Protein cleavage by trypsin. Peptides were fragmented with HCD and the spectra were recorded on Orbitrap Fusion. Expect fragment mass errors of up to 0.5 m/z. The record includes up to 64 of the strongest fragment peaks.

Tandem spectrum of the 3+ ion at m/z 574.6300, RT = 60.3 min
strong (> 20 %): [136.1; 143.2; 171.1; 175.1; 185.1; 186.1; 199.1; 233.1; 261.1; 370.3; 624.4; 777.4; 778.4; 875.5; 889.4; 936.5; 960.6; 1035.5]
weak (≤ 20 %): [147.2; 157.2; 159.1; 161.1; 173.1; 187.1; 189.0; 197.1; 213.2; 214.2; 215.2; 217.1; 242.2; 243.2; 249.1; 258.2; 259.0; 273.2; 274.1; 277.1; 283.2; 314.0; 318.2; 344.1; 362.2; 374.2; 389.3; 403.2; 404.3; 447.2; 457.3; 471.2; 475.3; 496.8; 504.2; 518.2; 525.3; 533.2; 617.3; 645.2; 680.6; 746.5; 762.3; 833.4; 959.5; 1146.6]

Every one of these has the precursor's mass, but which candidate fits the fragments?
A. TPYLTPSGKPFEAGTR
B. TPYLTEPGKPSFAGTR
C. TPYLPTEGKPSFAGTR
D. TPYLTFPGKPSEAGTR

Answer: A
b and y ions matched in the spectrum: 13 for A, 9 for B, 9 for C and 10 for D.

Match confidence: 0.99
Explained peaks: Imm-Y (136.1) | y(1)-H2O (157.2) | a(2) (171.1) | y(1) (175.1) | b(2) (199.1) | y(2)-H2O (258.2) | b(3) (362.2) | y(7)²⁺ (389.3) | y(4) (404.3) | b(4) (475.3) | y(10)²⁺ (525.3) | y(5) (533.2) | y(12)²⁺ (624.4) | y(7) (777.4) | y(7) 13C (778.4) | y(11) (1146.6)